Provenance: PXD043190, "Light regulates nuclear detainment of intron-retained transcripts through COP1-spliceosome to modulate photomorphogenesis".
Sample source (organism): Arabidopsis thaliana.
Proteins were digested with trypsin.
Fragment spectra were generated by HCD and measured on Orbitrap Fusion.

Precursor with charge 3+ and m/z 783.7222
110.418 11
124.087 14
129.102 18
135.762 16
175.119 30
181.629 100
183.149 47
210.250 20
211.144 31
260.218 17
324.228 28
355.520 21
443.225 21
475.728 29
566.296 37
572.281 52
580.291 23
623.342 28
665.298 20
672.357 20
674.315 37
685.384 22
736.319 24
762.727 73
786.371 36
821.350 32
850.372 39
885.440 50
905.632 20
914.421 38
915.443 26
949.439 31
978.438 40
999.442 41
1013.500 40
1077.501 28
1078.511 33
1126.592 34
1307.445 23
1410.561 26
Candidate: LSSRDDM(ox)KPIIVQNADDIM(ox)R (prob. 99%)
Chemical formula: C96H165N29O35S2
Intensity explained: 41%
Observed mass: 2348.145 Da
Order not fixed by the main ion series: L1-D6, P9-I10, D16-M19
Marked peaks:
175.119 → y1
324.228 → internal PII
580.291 → b10^2+
665.298 → y5
674.315 → b6
736.319 → y6
786.371 → y7-64
821.350 → b7
850.372 → y7
885.440 → b8-64
949.439 → b8
978.438 → y8
1013.500 → y9-64
1077.501 → y9
1078.511 → y9 13C
1126.592 → y10-64